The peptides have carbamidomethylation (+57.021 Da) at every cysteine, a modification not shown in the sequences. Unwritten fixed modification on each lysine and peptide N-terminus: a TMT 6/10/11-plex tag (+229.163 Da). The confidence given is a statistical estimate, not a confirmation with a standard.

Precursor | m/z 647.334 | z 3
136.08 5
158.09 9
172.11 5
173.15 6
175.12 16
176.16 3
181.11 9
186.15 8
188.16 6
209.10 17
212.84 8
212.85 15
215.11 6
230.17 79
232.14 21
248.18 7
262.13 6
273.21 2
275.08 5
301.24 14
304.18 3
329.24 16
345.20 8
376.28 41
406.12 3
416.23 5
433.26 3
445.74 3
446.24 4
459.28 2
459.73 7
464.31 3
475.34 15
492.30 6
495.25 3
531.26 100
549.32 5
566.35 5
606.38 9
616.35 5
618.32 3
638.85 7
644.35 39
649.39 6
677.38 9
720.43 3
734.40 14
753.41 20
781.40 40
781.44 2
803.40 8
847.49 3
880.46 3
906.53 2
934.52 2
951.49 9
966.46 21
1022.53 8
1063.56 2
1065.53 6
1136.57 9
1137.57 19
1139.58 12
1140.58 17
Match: DADLHHAACNMVK (0.99)
Molecular formula: C76[13C]8H136N22[15N]2O24S2; Calculated mass: 1938.9810 Da; Cleavages seen: 12 of 12; Residues the ladder does not order: none
Matched peaks: 376.28 (y1); 475.34 (y2); 606.38 (y3); 720.43 (y4); 880.46 (y5); 951.49 (y6); 1022.53 (y7); 345.20 (b1); 416.23 (b2); 531.26 (b3); 644.35 (b4); 781.40 (b5); 459.73 (b6++); 495.25 (b7++); 616.35 (a4); 753.41 (a5); 406.12 (int. CNM); 230.17 (cleaved tag)
Apparently also in the isolation window: VYGQGLSEGR, 2+, precursor 647.85. Ions: 175.12 (y1); 232.14 (y2); 492.30 (b2); 549.32 (b3); 618.32 (y6); 677.38 (b4); 734.40 (b5); 803.40 (y8); 847.49 (b6); 934.52 (b7); 966.46 (y9); 1063.56 (b8)

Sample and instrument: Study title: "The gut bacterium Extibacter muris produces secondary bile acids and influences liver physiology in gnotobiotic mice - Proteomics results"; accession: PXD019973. Organism of origin: Mus musculus. Experimental condition: material: liver. The protease used was trypsin. Data were collected on Q Exactive HF.